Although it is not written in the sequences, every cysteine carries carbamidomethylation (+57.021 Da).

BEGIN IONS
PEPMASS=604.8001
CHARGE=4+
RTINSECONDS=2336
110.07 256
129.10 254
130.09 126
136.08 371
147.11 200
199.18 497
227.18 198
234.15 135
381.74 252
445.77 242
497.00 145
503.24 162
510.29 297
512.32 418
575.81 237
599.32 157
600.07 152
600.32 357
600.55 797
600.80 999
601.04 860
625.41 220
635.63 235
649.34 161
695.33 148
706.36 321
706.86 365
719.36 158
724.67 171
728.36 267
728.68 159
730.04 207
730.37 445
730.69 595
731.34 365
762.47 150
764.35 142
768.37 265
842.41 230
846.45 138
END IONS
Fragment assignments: {"147.11": "y_1", "234.15": "y_2", "599.32": "y_5", "728.36": "y_6", "842.41": "y_7", "503.24": "y_8^2", "635.63": "y_15^3", "512.32": "b_4", "625.41": "b_5", "762.47": "b_6", "381.74": "b_6^2", "445.77": "b_7^2", "510.29": "b_8^2", "575.81": "b_9^2", "649.34": "b_10^2", "706.36": "b_11^2", "695.33": "b_16^3", "129.10": "y_1-18", "130.09": "y_1-17", "600.55": "parent-17^4", "199.18": "internal II-28", "227.18": "internal II", "110.07": "immonium H", "136.08": "immonium Y", "600.80": "parent-17^4 iso1", "601.04": "parent-17^4 iso2", "706.86": "b_11^2 iso1"}
Suggested sequence: RIIEIHQEMFNYNEHEVSK - secure
Mods: none
Formula: C106H162N30O33S
Calculated mass: 2415.1641 Da
Explained intensity: 72%
Order taken from the database: R1-E4, H15-E16

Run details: Sample species: Homo sapiens. The fragments were produced by HCD.